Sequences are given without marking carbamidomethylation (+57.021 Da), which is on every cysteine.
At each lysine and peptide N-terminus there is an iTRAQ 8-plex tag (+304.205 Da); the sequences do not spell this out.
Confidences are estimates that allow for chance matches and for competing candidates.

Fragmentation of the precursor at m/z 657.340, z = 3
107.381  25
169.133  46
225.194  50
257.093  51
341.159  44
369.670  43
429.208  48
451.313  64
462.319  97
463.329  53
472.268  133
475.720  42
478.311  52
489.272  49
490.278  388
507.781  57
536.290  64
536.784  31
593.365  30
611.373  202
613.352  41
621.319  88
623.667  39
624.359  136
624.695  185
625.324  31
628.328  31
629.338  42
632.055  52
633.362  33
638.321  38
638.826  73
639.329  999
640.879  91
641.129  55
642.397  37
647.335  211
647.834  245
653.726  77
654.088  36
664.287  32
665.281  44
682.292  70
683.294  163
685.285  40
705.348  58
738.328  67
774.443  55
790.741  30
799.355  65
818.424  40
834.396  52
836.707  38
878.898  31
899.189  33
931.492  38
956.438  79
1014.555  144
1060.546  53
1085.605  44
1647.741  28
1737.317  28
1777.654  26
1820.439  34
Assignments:
- y9, 1014.56
- b6, 956.44
- b4, 738.33
- y6, 705.35
- y9++, 507.78
- y4, 489.27
- y10, 1085.61
- y7, 818.42
- b3-NH3, 664.29
Peptide candidates:
1) DNM(ox)GFAPVLSESINR [fairly confident, 90%]
Modifications: oxidation on M3 | Monoisotopic mass: 1968.9882 Da | Explained intensity: 11% | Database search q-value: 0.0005 | Source protein: Fe2OG dioxygenase domain-containing protein (PTTT1_LOCUS38601, A0A8J9X7Q7) | Residues: 85-99 | Organism: Phaeodactylum tricornutum | Neutral mass: 1968.998 Da

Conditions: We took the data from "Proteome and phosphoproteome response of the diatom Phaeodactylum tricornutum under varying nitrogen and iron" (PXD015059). Species sampled: Phaeodactylum tricornutum. Sample conditions: material: cells. The proteins were cleaved with trypsin. Note that the instrument was LTQ Orbitrap Velos.